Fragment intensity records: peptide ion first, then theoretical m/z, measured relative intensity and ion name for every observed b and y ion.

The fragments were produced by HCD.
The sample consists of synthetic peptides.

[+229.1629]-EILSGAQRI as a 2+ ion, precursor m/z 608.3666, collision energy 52
#1 132.102	5 "y(1)"
#2 288.203	6 "y(2)"
#3 359.213	100 "b(1)"
#4 416.262	1 "y(3)"
#5 472.297	58 "b(2)"
#6 487.299	1 "y(4)"
#7 544.320	3 "y(5)"
#8 585.381	28 "b(3)"
#9 631.352	10 "y(6)"
#10 672.413	17 "b(4)"
#11 729.434	20 "b(5)"
#12 744.436	10 "y(7)"
#13 800.472	4 "b(6)"
#14 857.520	2 "y(8)"

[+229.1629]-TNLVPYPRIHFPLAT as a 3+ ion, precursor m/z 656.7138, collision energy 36
#1 120.066	7 "y(1)"
#2 191.103	5 "y(2)"
#3 331.218	3 "b(1)"
#4 401.239	9 "y(4)"
#5 445.261	28 "b(2)"
#6 548.308	2 "y(5)"
#7 558.345	67 "b(3)"
#8 585.845	11 "b(8)++"
#9 642.387	10 "b(9)++"
#10 657.413	34 "b(4)"
#11 710.917	100 "b(10)++"
#12 762.440	9 "y(13)++"
#13 784.451	63 "b(11)++"
#14 832.977	4 "b(12)++"
#15 889.519	5 "b(13)++"
#16 917.529	3 "b(6)"
#17 1051.605	4 "y(9)"
#18 1311.721	7 "y(11)"

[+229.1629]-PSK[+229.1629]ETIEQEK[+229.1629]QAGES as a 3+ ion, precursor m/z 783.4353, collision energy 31
#1 386.260	14 "b(3)++"
#2 414.255	5 "b(2)"
#3 450.781	31 "b(4)++"
#4 491.210	6 "y(5)"
#5 501.305	46 "b(5)++"
#6 557.847	48 "b(6)++"
#7 622.369	67 "b(7)++"
#8 686.398	100 "b(8)++"
#9 750.919	49 "b(9)++"
#10 848.468	31 "y(6)"
#11 929.548	10 "b(10)++"
#12 977.510	10 "y(7)"
#13 993.577	7 "b(11)++"
#14 1105.569	16 "y(8)"
#15 1234.611	10 "y(9)"
#16 1347.695	5 "y(10)"

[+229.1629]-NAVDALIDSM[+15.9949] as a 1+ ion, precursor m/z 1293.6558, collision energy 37
#1 166.053	1 "y(1)"
#2 253.085	1 "y(2)"
#3 344.213	21 "b(1)"
#4 415.250	34 "b(2)"
#5 514.319	19 "b(3)"
#6 629.346	100 "b(4)"
#7 700.383	63 "b(5)"
#8 813.467	36 "b(6)"
#9 926.551	9 "b(7)"
#10 1041.578	12 "b(8)"
#11 1128.610	1 "b(9)"

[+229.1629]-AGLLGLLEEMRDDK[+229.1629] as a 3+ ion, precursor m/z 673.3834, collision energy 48
#1 301.207	39 "b(1)"
#2 358.229	69 "b(2)"
#3 376.276	87 "y(1)"
#4 381.719	4 "y(4)++"
#5 447.239	29 "y(5)++"
#6 471.313	85 "b(3)"
#7 491.303	37 "y(2)"
#8 511.761	9 "y(6)++"
#9 584.397	34 "b(4)"
#10 606.330	26 "y(3)"
#11 632.824	3 "y(8)++"
#12 641.418	100 "b(5)"
#13 717.877	3 "y(10)++"
#14 754.502	43 "b(6)"
#15 762.431	1 "y(4)"
#16 764.424	3 "b(12)++"
#17 774.419	3 "y(11)++"
#18 821.937	3 "b(13)++"
#19 830.961	6 "y(12)++"
#20 859.471	2 "y(13)++"
#21 867.586	11 "b(7)"
#22 893.471	4 "y(5)"
#23 996.629	7 "b(8)"
#24 1125.672	3 "b(9)"
#25 1151.556	2 "y(7)"
#26 1264.641	3 "y(8)"
#27 1377.724	2 "y(9)"
#28 1434.746	4 "y(10)"

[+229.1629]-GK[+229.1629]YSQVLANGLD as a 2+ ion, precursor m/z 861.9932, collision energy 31
#1 247.129	4 "y(2)"
#2 304.150	2 "y(3)"
#3 418.193	3 "y(4)"
#4 489.230	3 "y(5)"
#5 561.340	60 "b(6)++"
#6 602.314	2 "y(6)"
#7 617.882	83 "b(7)++"
#8 644.450	2 "b(2)"
#9 653.400	82 "b(8)++"
#10 710.422	66 "b(9)++"
#11 738.932	100 "b(10)++"
#12 795.474	44 "b(11)++"
#13 807.513	3 "b(3)"
#14 894.545	3 "b(4)"
#15 1022.604	8 "b(5)"
#16 1121.672	14 "b(6)"
#17 1234.756	15 "b(7)"
#18 1305.793	11 "b(8)"

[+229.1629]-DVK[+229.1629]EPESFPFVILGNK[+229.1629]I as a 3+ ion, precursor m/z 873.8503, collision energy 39
#1 345.197	29 "b(1)"
#2 401.265	7 "b(3)++"
#3 444.266	11 "b(2)"
#4 465.787	47 "b(4)++"
#5 489.360	20 "y(2)"
#6 514.313	12 "b(5)++"
#7 578.834	73 "b(6)++"
#8 603.403	21 "y(3)"
#9 622.350	95 "b(7)++"
#10 660.424	100 "y(4)"
#11 695.885	97 "b(8)++"
#12 744.411	38 "b(9)++"
#13 773.508	76 "y(5)"
#14 801.523	14 "b(3)"
#15 817.945	57 "b(10)++"
#16 867.479	25 "b(11)++"
#17 886.592	46 "y(6)"
#18 924.021	5 "b(12)++"
#19 930.566	28 "b(4)"
#20 985.661	18 "y(7)"
#21 1027.619	3 "b(5)"
#22 1132.729	8 "y(8)"
#23 1156.661	9 "b(6)"
#24 1229.782	17 "y(9)"
#25 1243.693	9 "b(7)"
#26 1390.762	7 "b(8)"

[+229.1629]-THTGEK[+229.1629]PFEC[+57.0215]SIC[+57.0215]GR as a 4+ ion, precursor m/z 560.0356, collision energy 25
#1 175.119	2 "y(1)"
#2 196.589	2 "y(3)++"
#3 232.140	5 "y(2)"
#4 234.642	9 "b(2)++"
#5 253.131	3 "y(4)++"
#6 285.166	16 "b(3)++"
#7 296.647	2 "y(5)++"
#8 313.677	6 "b(4)++"
#9 331.218	1 "b(1)"
#10 371.554	56 "b(6)+++"
#11 376.663	11 "y(6)++"
#12 378.198	17 "b(5)++"
#13 392.171	35 "y(3)"
#14 403.905	13 "b(7)+++"
#15 441.184	1 "y(7)++"
#16 452.927	28 "b(8)+++"
#17 468.277	25 "b(2)"
#18 494.918	2 "y(10)+++"
#19 495.942	64 "b(9)+++"
#20 505.255	21 "y(4)"
#21 549.285	42 "b(10)+++"
#22 556.827	100 "b(6)++"
#23 563.244	50 "y(9)++"
#24 578.296	17 "b(11)+++"
#25 590.622	15 "y(13)+++"
#26 592.287	42 "y(5)"
#27 615.990	4 "b(12)+++"
#28 626.346	1 "b(4)"
#29 678.887	12 "b(8)++"
#30 688.341	3 "b(14)+++"
#31 741.873	15 "y(10)++"
#32 743.409	19 "b(9)++"
#33 752.318	38 "y(6)"
#34 755.389	4 "b(5)"
#35 806.395	8 "y(11)++"
#36 823.424	4 "b(10)++"
#37 834.905	25 "y(12)++"
#38 866.940	6 "b(11)++"
#39 881.360	18 "y(7)"
#40 885.429	10 "y(13)++"
#41 923.482	2 "b(12)++"
#42 1028.429	7 "y(8)"
#43 1125.482	18 "y(9)"